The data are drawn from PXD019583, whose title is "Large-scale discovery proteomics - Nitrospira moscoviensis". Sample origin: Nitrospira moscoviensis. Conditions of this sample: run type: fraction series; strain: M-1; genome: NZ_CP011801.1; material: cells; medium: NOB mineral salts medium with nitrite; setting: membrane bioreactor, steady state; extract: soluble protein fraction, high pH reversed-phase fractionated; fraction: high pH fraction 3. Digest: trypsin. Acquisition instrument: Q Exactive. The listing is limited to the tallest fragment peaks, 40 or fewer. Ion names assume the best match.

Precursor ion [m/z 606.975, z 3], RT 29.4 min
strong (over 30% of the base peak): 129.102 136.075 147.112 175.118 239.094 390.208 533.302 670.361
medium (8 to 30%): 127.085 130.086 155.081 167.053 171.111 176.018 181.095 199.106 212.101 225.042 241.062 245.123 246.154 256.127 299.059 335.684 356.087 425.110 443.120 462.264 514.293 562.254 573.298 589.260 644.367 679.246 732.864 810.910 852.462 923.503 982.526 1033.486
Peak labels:
147.11 y1+
514.29 y5+
732.86 y13++
810.91 y15++
199.11 b2+
256.13 b3+
129.10 y1-H2O+
130.09 y1-NH3+
181.10 b2-H2O+
171.11 a2+
Potential peptides:
#1 TPGVGEHQLHINPQAAK with a sodium ion in place of a proton (+21.982 Da); the site is not settled	40%
Observed mass: 1817.903 Da